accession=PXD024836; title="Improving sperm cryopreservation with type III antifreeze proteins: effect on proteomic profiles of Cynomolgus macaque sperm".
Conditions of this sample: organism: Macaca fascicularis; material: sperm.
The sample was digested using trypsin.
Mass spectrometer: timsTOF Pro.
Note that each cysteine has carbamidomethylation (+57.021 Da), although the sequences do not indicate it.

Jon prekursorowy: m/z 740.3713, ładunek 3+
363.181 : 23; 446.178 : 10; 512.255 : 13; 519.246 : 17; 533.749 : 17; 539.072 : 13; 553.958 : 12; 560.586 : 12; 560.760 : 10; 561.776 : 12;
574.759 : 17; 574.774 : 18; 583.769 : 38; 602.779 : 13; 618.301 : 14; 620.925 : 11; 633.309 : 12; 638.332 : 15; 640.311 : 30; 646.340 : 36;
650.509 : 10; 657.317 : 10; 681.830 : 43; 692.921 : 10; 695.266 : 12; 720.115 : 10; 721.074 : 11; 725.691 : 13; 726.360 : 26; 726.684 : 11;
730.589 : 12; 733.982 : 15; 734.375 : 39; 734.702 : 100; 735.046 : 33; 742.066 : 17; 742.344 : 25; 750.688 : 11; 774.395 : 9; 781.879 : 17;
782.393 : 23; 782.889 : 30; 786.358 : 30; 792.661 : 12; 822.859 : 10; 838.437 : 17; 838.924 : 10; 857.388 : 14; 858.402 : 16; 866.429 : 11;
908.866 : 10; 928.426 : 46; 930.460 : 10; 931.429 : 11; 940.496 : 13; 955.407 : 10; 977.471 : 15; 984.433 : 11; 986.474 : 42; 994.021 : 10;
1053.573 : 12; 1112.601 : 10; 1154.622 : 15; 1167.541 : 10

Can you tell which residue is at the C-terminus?
Lysine, written K.

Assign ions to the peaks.
y3 (363.181), y6 (726.360), y8 (940.496), y9 (1053.573), y10 (1154.622), y11 2+ (646.340), b5 (657.317), b6 (786.358), b7 (857.388), b8 (928.426), b10 2+ (583.769), b11 2+ (640.311), b17 2+ (986.474), b10-H2O 2+ (574.774), b12-H2O 2+ (681.830), b14-H2O 2+ (781.879), b15-H2O 2+ (838.437), b15-NH3 2+ (838.924), b17-H2O 2+ (977.471), prec-H2O 3+ (734.375), prec-NH3 3+ (734.702)

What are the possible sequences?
{"LREEEEAAHTLTISIYDTK": "confident"}

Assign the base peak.
Ion prec-NH3 3+ is the peak at m/z 734.702: the whole peptide after loss of ammonia.

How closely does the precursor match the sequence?
The error is -8.9 ppm relative to the theoretical m/z of 740.3779.

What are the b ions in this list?
b5, b6, b7, b8, b10, b11 and b17.